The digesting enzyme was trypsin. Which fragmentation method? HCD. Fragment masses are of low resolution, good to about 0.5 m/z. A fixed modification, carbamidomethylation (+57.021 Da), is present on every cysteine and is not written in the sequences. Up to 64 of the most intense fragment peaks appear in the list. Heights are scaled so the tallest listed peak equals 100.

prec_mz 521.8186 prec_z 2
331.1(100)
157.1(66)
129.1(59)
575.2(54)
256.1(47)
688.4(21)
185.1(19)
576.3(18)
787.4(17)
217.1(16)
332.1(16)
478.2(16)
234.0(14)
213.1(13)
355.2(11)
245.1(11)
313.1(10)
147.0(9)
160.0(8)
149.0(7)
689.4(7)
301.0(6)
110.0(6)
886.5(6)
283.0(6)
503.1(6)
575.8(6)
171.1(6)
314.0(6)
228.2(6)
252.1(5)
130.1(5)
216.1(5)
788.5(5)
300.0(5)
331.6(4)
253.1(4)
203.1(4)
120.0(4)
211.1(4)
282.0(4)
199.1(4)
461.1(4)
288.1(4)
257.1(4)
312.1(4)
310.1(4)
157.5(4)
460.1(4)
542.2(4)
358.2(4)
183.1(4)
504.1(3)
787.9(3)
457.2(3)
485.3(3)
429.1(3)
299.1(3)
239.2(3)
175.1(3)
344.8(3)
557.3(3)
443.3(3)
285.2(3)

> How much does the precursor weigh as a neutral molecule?
Subtract 1.00728 from the m/z and multiply the result by 2: 1041.623 Da.

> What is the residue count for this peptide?
It has 9 residues.

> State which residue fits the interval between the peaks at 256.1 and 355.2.
gap=99.1; residue=valine (V); residue mass=99.1

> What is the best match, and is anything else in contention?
{"(+43.01)-LVVLPFPSK": "90%"}

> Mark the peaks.
y3 at 331.1, b1 at 157.1, a1 at 129.1, y5 at 575.2, b2 at 256.1, y6 at 688.4, y7 at 787.4, y2-NH3 at 217.1, y4 at 478.2, y2 at 234.0, b3 at 355.2, y3-H2O at 313.1, y1 at 147.0, y6+i at 689.4, y8 at 886.5, a2 at 228.2, y2-H2O at 216.1, Imm-F at 120.0, y4-NH3 at 461.1, y5^2 at 288.1, y4-H2O at 460.1, y5-H2O at 557.3

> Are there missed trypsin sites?
Zero.